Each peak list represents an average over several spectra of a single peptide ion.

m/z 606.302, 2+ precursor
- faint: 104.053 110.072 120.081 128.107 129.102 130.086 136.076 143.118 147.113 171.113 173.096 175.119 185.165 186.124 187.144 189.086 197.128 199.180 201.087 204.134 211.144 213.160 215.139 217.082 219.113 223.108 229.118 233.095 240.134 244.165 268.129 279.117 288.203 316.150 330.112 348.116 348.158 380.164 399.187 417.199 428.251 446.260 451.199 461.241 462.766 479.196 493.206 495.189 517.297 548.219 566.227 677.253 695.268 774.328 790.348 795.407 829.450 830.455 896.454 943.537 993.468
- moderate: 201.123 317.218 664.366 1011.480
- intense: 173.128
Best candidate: SIDTMFAELGK
Assignment confidence: 0.99
Elemental formula: C53H86N12O18S
Calculated monoisotopic mass: 1210.5904 Da
Share of listed intensity explained: 83%
Bond coverage: 9 of 10
Source protein: Enoyl-[acyl-carrier-protein] reductase [NADH] FabI (fabI, P0AEK4)
Location: 70-80
Annotation:
mz,ion
104.053,immonium M
120.081,immonium F
129.102,y1-18
130.086,y1-17
143.118,int. LG-28
147.113,y1
171.113,int. LG
173.096,int. AE-28
173.128,a2
186.124,y2-18
189.086,int. DT-28
201.087,int. AE
201.123,b2
204.134,y2
217.082,int. DT
219.113,int. FA
229.118,int. ID
233.095,int. TM
279.117,int. MF
316.150,b3
317.218,y3
330.112,int. DTM-18
348.116,int. DTM
348.158,int. FAE
380.164,int. TMF
399.187,b4-18
417.199,b4
428.251,y4-18
446.260,y4
451.199,int. TMFA
461.241,int. FAEL
479.196,int. MFAE
495.189,int. DTMF
517.297,y5
664.366,y6
795.407,y7
896.454,y8
993.468,y9-18
1011.480,y9

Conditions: Source species: Escherichia coli. The technique used to fragment the peptides was HCD.